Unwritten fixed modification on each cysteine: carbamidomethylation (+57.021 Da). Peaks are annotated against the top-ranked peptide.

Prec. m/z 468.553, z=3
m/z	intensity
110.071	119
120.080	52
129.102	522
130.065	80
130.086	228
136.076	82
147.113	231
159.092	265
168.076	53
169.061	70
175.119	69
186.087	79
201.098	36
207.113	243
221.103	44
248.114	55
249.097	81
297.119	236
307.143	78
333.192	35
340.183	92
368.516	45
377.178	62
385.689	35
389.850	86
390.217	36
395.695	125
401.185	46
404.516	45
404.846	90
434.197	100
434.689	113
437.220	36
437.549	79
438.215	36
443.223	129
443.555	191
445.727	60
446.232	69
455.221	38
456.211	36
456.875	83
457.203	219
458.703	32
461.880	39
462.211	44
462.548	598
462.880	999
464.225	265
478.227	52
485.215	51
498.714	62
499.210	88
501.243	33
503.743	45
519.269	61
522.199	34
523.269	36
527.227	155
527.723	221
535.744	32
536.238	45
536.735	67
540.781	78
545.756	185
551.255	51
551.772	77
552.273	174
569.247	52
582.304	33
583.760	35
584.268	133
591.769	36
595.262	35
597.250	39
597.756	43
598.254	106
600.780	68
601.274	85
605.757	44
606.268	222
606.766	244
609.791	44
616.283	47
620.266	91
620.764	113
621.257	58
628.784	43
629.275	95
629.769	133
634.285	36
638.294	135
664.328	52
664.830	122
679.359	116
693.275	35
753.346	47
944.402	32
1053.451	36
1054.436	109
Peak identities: 147.113 y1 +K | 333.192 y2 +W | 390.217 y3 +G | 634.285 y5 +DE | 395.695 y6^2 +R | 464.225 y7^2 +H | 545.756 y8^2 +Y | 609.791 y9^2 +Q | 638.294 y10^2 +G | 186.087 b2 +QG | 385.689 b6^2 | 536.238 b9^2 +DEG | 629.275 b10^2 +W | 129.102 y1-H2O | 130.086 y1-NH3 | 501.243 y4-H2O | 455.221 y7-H2O^2 | 600.780 y9-H2O^2 | 601.274 y9-NH3^2 | 168.076 b2-H2O | 169.061 b2-NH3 | 297.119 b3-NH3 | 753.346 b6-NH3 | 377.178 b6-NH3^2 | 434.197 b7-H2O^2 | 434.689 b7-NH3^2 | 498.714 b8-H2O^2 | 499.210 b8-NH3^2 | 1053.451 b9-H2O | 1054.436 b9-NH3 | 527.227 b9-H2O^2 | 527.723 b9-NH3^2 | 620.266 b10-H2O^2 | 620.764 b10-NH3^2 | 462.548 parent-H2O^3 | 462.880 parent-NH3^3 | 110.071 immonium H | 136.076 immonium Y | 159.092 immonium W
Match: QGQYHRDEGWK, almost certain
Chemical formula: C61H86N20O19
Explained intensity: 56%
Cleavages seen: 9 of 10
Measured neutral mass: 1402.637 Da

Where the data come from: Recorded for this sample: run type: standard. Ion dissociation was performed by HCD. Sample: chemically synthesised peptides.